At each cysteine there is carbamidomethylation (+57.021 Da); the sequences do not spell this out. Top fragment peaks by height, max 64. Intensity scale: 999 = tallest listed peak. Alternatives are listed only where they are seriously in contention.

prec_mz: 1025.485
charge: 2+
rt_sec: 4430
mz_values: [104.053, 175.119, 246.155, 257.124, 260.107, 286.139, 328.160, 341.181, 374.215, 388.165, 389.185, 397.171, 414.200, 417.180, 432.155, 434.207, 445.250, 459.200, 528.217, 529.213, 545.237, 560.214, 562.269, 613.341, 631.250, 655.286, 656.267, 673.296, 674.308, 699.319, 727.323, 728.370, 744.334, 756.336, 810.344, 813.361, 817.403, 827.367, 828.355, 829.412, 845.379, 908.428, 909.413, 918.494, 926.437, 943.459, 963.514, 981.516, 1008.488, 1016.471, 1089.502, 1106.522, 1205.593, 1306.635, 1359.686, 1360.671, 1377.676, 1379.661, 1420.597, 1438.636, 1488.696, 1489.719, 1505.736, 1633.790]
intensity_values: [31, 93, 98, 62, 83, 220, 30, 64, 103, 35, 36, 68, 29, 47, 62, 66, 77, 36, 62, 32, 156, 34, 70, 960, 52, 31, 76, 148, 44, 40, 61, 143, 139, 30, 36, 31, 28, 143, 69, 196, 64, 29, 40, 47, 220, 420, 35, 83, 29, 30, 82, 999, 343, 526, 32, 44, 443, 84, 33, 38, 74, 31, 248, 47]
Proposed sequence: LGDMQQATVYNTDPAAQAR (firm, 99%)
Calculated monoisotopic mass: 2048.9586 Da
Matched intensity: 85%
Bonds covered: 15 of 18
Observed mass: 2048.955 Da
Order not fixed by the main ion series: L1-D3, P14-A15
Labelled peaks:
m/z 1106.522: y10
m/z 613.341: y6
m/z 1306.635: y12
m/z 1377.676: y13
m/z 943.459: y9
m/z 1205.593: y11
m/z 1505.736: y14
m/z 926.437: b9-18
m/z 286.139: b3
m/z 829.412: y8
m/z 545.237: b5
m/z 673.296: b6
m/z 827.367: b8-18
m/z 728.370: y7
m/z 744.334: b7
m/z 374.215: y3
m/z 246.155: y2
m/z 175.119: y1
m/z 260.107: internal MQ
m/z 1089.502: b10-18
m/z 445.250: y4
m/z 656.267: b6-17
m/z 1488.696: y14-17
m/z 828.355: b8-17
m/z 845.379: b8
m/z 528.217: b5-17
m/z 432.155: internal GDMQ
m/z 257.124: internal QQ
m/z 417.180: b4
m/z 1633.790: y15
m/z 459.200: internal MQQA
m/z 389.185: a4
m/z 388.165: internal MQQ
m/z 1420.597: b13-17
m/z 655.286: b6-18
m/z 104.053: immonium M
m/z 328.160: internal QQA
m/z 1016.471: precursor-18^2
m/z 817.403: y15^2

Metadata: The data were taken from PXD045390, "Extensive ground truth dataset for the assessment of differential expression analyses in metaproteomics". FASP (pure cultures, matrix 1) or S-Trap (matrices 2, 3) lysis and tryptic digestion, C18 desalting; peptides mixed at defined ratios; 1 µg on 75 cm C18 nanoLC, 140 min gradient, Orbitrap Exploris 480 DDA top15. The digest was prepared with trypsin. MS instrument: Orbitrap Exploris 480 | fragmentation: HCD.